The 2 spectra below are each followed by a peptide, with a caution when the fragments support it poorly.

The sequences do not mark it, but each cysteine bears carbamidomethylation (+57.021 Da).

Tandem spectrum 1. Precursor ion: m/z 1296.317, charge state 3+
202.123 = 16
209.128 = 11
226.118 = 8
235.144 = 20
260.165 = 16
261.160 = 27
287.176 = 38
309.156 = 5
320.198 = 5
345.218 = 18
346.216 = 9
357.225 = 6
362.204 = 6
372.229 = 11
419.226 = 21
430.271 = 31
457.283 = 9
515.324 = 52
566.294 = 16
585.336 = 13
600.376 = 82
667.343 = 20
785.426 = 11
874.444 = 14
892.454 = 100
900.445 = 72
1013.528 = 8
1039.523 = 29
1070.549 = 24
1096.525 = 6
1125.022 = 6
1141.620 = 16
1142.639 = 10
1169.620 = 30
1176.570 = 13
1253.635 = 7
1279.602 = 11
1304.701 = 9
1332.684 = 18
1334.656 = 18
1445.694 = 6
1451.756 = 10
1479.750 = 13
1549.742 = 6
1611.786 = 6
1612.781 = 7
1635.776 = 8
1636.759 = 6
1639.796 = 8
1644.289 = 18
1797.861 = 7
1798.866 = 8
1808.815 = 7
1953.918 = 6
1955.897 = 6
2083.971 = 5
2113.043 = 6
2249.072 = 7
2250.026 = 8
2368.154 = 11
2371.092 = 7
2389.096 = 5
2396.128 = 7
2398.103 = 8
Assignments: no ion series assigned
Suggested sequence: none found

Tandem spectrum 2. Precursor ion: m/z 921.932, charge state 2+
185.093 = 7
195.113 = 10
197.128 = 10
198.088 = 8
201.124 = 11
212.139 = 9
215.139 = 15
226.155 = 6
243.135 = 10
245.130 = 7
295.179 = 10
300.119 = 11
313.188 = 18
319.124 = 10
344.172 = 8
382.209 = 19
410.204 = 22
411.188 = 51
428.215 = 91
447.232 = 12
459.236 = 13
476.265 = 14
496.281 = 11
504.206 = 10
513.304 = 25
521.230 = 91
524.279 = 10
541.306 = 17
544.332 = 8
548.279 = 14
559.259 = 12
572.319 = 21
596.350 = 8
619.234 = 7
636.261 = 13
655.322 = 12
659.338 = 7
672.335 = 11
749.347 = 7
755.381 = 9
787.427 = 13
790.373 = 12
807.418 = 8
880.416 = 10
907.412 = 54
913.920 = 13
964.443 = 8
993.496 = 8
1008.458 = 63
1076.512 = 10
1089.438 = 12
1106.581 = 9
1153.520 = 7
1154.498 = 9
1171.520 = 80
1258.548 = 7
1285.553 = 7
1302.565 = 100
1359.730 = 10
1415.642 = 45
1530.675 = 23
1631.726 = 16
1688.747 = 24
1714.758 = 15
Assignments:
195.113  b_2-17
197.128  internal TL-18
212.139  b_2
215.139  internal TL
245.130  internal IM
295.179  b_3-18
313.188  b_3
344.172  y_2-17
410.204  b_4-18
411.188  b_4-17
428.215  b_4
504.206  y_3-17
521.230  y_3
619.234  y_4-17
636.261  y_4
672.335  b_6
749.347  y_5
907.412  y_7
1008.458  y_8
1076.512  b_10-18
1153.520  y_9-18
1154.498  y_9-17
1171.520  y_9
1302.565  y_10
1415.642  y_11
1530.675  y_12
1631.726  y_13
1688.747  y_14
Suggested sequence: (+26)-KGTDIMYTGTLDCWR
Confidence: highly likely, 90%

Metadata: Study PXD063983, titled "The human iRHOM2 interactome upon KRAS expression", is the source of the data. The sample derives from Homo sapiens. Experimental condition: material: cells (anti-HA immunoprecipitate); genotype: HA-iRhom2 wild type; treatment: GFP control; medium: DMEM high glucose with 10% FBS; extract: anti-HA pull-down, on-bead tryptic digest. Proteins were subjected to digestion with trypsin. Spectra were recorded on Q Exactive using HCD fragmentation.